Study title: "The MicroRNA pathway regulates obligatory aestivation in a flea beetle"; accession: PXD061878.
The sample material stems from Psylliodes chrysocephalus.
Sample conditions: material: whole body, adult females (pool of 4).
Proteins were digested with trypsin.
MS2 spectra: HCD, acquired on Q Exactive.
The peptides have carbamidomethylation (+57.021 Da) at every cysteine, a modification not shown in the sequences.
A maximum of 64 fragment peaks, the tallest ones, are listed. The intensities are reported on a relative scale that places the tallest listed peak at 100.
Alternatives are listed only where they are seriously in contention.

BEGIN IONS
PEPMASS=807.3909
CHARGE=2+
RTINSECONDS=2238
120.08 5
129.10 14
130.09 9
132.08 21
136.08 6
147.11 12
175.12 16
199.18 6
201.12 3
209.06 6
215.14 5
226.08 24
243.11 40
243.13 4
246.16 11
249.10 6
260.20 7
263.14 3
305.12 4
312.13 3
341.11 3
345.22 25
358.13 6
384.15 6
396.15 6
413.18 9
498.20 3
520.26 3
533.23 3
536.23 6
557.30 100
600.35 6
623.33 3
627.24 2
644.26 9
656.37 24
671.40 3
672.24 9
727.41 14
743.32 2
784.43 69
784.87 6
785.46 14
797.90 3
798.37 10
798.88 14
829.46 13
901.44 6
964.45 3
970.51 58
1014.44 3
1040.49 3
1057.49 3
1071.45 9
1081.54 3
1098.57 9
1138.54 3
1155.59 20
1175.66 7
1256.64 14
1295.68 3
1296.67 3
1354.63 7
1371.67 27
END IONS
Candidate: NQS[Formyl]TGQWGAVPDVAR 0.90
PTMs: formylation on S3
Molecular formula: C68H104N22O24
Theoretical neutral mass: 1612.7594 Da
Share of listed intensity explained: 66%
Bonds covered: 12 of 14
Peaks accounted for: y1+ = 175.12 | b2-NH3+ = 226.08 | b2+ = 243.11 | y2+ = 246.16 | b3-NH3+ = 341.11 | y3+ = 345.22 | b3+ = 358.13 | b5-H2O+ = 498.20 | y5+ = 557.30 | b6-NH3+ = 627.24 | b6+ = 644.26 | y6+ = 656.37 | y7+ = 727.41 | y8+ = 784.43 | p-NH3++ = 798.88 | y9+ = 970.51 | y10-NH3+ = 1081.54 | y10+ = 1098.57 | y11+ = 1155.59 | y12+ = 1256.64 | y13-NH3+ = 1354.63 | y13+ = 1371.67